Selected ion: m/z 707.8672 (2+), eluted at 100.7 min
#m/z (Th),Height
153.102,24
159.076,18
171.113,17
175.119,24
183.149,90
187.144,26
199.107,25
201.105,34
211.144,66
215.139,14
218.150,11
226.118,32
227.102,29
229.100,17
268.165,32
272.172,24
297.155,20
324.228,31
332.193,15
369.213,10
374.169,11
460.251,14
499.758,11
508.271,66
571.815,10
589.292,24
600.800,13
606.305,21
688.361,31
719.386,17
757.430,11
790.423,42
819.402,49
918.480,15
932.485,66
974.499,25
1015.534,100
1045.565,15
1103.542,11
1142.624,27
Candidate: GLPMPQAITQAMR selected as M+1, probability 90%
Mods: none | Calculated mass: 1412.7268 Da | Observed mass: 1413.720 Da (M+1 peak)
Annotation:
1015.534 y9+
508.271 y9++
790.423 y7+
268.165 b3+
153.102 b2-H2O+
175.119 y1+
606.305 y5+
297.155 int PQA
171.113 b2+
719.386 y6+
918.480 y8+
499.758 y9-NH3++
Probable second peptide in the scan: TGLPILMVEQNAK/2 at m/z 707.39, with b2+ 159.076, y2+ 218.150, y3+ 332.193, b4+ 369.213, y4+ 460.251, y5+ 589.292, y6+ 688.361, y7+ 819.402, y8+ 932.485, y9+ 1045.565, y10+ 1142.624

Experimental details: Organisms in this study: Alteromonas macleodii and Ruegeria pomeroyi DSS-3. The sample: strain: DSS-3; material: cells; medium: glucose + acetate. Proteins were digested with trypsin. Tandem mass spectra were obtained on Orbitrap Fusion.